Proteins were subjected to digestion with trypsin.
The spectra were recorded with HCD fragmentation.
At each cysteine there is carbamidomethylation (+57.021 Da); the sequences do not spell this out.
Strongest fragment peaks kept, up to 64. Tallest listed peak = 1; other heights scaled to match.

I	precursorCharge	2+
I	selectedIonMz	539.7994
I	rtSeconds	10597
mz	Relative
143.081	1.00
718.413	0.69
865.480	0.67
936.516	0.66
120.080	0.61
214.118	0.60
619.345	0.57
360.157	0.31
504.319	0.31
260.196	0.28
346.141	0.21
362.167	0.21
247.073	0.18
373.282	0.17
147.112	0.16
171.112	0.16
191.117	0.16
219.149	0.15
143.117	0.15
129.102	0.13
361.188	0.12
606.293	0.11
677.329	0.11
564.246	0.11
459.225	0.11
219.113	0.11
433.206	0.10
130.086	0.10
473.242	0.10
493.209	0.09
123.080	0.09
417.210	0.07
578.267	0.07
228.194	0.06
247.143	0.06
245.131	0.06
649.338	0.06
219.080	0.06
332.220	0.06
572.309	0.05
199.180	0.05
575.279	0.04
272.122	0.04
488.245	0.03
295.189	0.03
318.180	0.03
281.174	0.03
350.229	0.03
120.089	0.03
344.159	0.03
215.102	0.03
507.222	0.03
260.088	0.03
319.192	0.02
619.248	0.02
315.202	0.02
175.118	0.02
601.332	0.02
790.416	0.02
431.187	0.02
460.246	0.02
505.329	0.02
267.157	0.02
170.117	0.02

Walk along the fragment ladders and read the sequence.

A neutral mass of 1077.584 Da follows from the precursor at m/z 539.7994 with charge 2+.

y series, read from the C-terminus, starting from water plus a proton (19.018):
y1 147.112: +128.094 = K
y2 260.196: +113.084 = L/I
y3 373.282: +113.086 = L/I
y4 504.319: +131.037 = M
y5 619.345: +115.026 = D
y6 718.413: +99.068 = V
y7 865.480: +147.067 = F
y8 936.516: +71.036 = A
From the last y ion to the whole peptide (MH+): 142.08 = tentatively A + A

b series, N-terminal end first, starting from the mass of a proton (1.007):
b? 143.081: +142.074 = tentatively A + A
b? 214.118: +71.037 = A
b? 361.188: +147.070 = F
b? 575.279: +214.091 = a gap that may be D + V (this step gives no order)

Reading, N- to C-terminus: {142.074}AFVDMLLK (unresolved stretches are given as masses). L is written for L/I.

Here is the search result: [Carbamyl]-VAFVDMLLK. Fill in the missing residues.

[Carbamyl]-V accounts for the 142.074 gap (calc. 142.074).
Calculated mass 1077.589 Da; observed 1077.584 Da.

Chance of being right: 0.99
Peak annotations: 120.080 = imm(F); 129.102 = y1-H2O; 130.086 = y1-NH3; 143.081 = b1; 147.112 = y1; 191.117 = internal AF-CO; 214.118 = b2; 215.102 = internal VD; 219.080 = internal DM-CO; 219.113 = internal AF; 219.149 = internal FV-CO; 245.131 = internal ML; 247.073 = internal DM; 247.143 = internal FV; 260.196 = y2; 318.180 = internal AFV; 346.141 = internal VDM; 360.157 = internal DML; 361.188 = b3; 362.167 = internal FVD; 373.282 = y3; 433.206 = internal AFVD; 459.225 = internal VDML; 460.246 = y8-NH3²⁺; 473.242 = internal DMLL; 493.209 = internal FVDM; 504.319 = y4; 575.279 = b5; 601.332 = y5-H2O; 619.345 = y5; 718.413 = y6; 865.480 = y7; 936.516 = y8